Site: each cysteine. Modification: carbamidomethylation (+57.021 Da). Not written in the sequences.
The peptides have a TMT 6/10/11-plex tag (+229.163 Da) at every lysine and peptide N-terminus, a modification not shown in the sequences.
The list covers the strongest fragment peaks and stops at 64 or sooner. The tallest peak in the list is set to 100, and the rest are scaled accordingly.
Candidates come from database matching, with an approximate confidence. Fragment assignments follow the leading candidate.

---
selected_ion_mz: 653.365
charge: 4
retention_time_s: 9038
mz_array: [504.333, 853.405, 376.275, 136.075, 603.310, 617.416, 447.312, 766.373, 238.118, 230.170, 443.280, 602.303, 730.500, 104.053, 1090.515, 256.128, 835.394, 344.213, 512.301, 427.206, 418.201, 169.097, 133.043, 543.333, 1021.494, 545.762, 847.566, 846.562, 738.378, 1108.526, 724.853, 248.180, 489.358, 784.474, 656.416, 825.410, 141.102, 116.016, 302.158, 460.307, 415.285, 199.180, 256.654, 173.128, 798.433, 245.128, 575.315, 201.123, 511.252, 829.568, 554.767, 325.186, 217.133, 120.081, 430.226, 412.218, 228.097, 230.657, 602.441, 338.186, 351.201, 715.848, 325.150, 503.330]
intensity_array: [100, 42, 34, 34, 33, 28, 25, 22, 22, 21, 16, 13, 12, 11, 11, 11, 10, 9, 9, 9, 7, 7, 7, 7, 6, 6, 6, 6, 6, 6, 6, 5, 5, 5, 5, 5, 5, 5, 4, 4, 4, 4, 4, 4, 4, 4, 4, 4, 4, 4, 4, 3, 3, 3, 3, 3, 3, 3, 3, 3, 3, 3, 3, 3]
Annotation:
| m/z | ion |
|---|---|
| 376.275 | y1 |
| 447.312 | y2 |
| 504.333 | y3 |
| 617.416 | y4 |
| 730.500 | y5 |
| 829.568 | y6 |
| 415.285 | y6++ |
| 344.213 | b1 |
| 443.280 | b2 |
| 603.310 | b3 |
| 766.373 | b4 |
| 853.405 | b5 |
| 1021.494 | b7 |
| 1108.526 | b8 |
| 835.394 | b5-H2O |
| 1090.515 | b8-H2O |
| 575.315 | a3 |
| 738.378 | a4 |
| 825.410 | a5 |
| 141.102 | int. PA-CO |
| 169.097 | int. PA |
| 173.128 | int. SI-CO |
| 201.123 | int. SI |
| 238.118 | int. SPA-H2O |
| 256.128 | int. SPA |
| 104.053 | imm M |
| 133.043 | imm C(cam) |
| 136.075 | imm Y |
| 230.170 | whole tag |
Peptide matches:
* NVCYSPASISSALAMVLLGAK [high, 99%]
Chemical formula: C110[13C]8H198N26[15N]2O33S2 | Calculated mass: 2609.4327 Da | Intensity explained: 75% | Bond coverage: 13 of 20 | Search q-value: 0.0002 | Taxon: Mus musculus | Neutral mass: 2609.431 Da

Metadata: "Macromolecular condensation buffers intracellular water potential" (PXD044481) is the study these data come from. Organism of origin: Mus musculus. The sample: material: primary lung fibroblasts; tmt channels: control, hypoosmotic, hyperosmotic, low temperature, high temperature (duplicates) mixed in one run. The digestion used trypsin. Acquisition: HCD on Q Exactive.